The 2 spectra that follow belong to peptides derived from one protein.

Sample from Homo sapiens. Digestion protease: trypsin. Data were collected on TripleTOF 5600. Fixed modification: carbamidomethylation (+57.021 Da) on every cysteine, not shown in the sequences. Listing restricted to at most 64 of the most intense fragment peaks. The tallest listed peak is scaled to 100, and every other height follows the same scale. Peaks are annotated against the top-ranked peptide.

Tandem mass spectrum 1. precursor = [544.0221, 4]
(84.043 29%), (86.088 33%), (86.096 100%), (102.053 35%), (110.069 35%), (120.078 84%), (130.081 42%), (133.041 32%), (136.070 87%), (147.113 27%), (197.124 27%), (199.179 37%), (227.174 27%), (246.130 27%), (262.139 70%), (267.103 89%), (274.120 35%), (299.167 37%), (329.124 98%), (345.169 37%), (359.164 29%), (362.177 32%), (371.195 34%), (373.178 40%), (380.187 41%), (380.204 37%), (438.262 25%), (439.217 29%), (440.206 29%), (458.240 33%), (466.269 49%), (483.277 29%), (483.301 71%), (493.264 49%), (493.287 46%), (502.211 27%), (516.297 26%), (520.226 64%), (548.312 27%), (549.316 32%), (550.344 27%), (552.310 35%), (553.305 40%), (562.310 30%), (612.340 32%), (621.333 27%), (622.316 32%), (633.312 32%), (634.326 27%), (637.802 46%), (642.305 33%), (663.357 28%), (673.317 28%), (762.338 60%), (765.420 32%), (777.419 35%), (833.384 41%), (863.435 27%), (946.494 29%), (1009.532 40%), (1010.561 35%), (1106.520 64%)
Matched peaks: 84.043 = Imm-E-18, 86.096 = Imm-L/I, 147.113 = y_1, 199.179 = a_2, 227.174 = b_2, 262.139 = y_2, 373.178 = y_3-18, 466.269 = b_5-17, 483.301 = b_5, 502.211 = y_4-18, 520.226 = y_4, 633.312 = y_5, 637.802 = y_11^2+, 762.338 = y_6, 833.384 = y_7, 1106.520 = y_9
First choice: IIANALSSEPACLAEIEEDK (99%)

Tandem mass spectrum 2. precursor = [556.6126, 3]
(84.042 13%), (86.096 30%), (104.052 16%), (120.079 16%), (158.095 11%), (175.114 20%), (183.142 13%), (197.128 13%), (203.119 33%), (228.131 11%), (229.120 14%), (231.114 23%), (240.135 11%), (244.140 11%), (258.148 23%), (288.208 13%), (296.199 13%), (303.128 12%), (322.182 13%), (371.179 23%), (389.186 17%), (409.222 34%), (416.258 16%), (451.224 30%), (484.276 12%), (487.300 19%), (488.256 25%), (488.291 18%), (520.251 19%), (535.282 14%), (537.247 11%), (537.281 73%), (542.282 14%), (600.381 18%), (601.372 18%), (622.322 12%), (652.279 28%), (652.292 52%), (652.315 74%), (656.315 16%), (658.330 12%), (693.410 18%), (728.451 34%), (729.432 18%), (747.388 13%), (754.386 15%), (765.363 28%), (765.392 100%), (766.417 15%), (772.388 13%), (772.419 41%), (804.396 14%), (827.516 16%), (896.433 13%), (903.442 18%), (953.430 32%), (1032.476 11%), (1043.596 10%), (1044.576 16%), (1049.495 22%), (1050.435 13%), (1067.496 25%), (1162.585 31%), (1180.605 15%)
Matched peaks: 86.096 = Imm-L/I, 104.052 = Imm-M, 120.079 = Imm-F, 158.095 = y_1-17, 203.119 = a_2, 229.120 = internal LD, 231.114 = b_2, 240.135 = internal VSA-18, 258.148 = internal VSA, 322.182 = y_2, 371.179 = b_4-18, 389.186 = b_4, 409.222 = y_3, 488.256 = b_5, 520.251 = y_4-17, 537.281 = y_4, 652.315 = y_5, 747.388 = y_6-18, 754.386 = b_8-18, 765.392 = y_6, 772.388 = b_8, 896.433 = y_7, 903.442 = b_9, 1049.495 = y_9-18, 1067.496 = y_9, 1162.585 = y_10-18
First choice: MVSAVLNGMLDQSFR (99%)

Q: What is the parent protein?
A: DNA-dependent protein kinase catalytic subunit (PRKDC, P78527).